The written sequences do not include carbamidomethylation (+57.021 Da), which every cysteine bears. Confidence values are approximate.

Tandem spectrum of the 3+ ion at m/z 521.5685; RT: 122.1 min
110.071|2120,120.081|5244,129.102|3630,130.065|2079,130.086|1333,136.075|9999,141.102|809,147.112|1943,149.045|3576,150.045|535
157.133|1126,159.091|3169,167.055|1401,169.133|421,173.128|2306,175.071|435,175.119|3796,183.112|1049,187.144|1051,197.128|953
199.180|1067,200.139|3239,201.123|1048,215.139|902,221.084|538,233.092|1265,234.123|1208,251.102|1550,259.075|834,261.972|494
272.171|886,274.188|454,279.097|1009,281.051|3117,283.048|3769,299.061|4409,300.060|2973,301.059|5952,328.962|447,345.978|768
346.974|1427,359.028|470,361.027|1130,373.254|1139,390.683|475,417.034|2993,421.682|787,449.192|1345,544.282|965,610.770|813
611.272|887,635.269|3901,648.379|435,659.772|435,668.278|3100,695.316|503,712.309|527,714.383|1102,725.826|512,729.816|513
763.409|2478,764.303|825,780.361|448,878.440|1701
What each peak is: 159.09 -> imm. W | 175.12 -> y1 | 200.14 -> a2 | 449.19 -> y3 | 610.77 -> y8^2+ | 611.27 -> y8^2+ isotope | 635.27 -> y4 | 659.77 -> y9-17^2+ | 668.28 -> y9^2+ | 764.30 -> y5
Proposed sequence: NLDRNWEWNCR (confident, 99%)
Elemental formula: C66H95N23O20S
Theoretical neutral mass: 1561.6844 Da
Share of listed intensity explained: 19%
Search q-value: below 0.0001
Measured neutral mass: 1561.684 Da

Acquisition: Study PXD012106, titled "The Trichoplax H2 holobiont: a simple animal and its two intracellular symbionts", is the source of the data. Species: Trichoplax sp. H2. Sample conditions: material: whole animals. Protease: trypsin. The measurements used Q Exactive as the mass spectrometer and HCD for fragmentation.